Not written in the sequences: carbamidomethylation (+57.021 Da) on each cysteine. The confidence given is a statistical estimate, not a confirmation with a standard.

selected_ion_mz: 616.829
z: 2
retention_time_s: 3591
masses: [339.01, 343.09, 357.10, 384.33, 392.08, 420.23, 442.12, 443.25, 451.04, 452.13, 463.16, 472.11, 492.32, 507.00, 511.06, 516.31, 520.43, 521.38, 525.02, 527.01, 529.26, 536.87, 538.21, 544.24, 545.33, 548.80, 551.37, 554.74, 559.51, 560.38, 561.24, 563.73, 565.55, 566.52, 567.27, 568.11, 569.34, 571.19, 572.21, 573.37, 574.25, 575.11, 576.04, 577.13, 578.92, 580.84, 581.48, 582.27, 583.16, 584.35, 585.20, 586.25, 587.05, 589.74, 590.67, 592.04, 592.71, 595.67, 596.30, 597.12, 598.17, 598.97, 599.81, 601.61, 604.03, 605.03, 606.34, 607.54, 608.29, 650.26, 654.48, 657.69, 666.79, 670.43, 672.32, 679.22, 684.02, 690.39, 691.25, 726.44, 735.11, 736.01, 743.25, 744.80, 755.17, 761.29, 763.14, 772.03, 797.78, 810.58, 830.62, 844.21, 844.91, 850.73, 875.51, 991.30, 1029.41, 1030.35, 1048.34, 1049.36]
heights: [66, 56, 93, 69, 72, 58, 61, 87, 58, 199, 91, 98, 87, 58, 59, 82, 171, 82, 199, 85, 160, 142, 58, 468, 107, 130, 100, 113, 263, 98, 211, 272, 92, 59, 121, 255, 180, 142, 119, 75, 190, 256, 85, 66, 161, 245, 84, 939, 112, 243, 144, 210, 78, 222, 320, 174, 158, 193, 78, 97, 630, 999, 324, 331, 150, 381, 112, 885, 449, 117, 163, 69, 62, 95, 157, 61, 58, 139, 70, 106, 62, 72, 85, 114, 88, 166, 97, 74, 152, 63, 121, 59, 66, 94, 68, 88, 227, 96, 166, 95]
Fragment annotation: 561.24 = y5; 690.39 = y6; 761.29 = y7; 1048.34 = y10; 343.09 = b4; 472.11 = b5; 672.32 = b7; 1029.41 = b10; 607.54 = precursor-H2O(2+); 691.25 = y6 M+1; 1030.35 = b10 M+1; 1049.36 = y10 M+1
Match: LAGTEAEPFIGK
Probability: 99%
Mods: none
Elemental formula: C56H89N13O18
Monoisotopic mass: 1231.6449 Da
Explained intensity: 14%
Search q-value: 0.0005
Observed mass: 1231.643 Da

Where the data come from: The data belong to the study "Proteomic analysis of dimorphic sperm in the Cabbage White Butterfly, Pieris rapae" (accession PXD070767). organism=Pieris rapae rapae. Experimental condition: health: wild-caught adult male. The proteins underwent trypsin digestion. Precursors were fragmented using CID; instrument: Orbitrap Fusion Lumos. Fragment masses are of low resolution, good to about 0.5 m/z.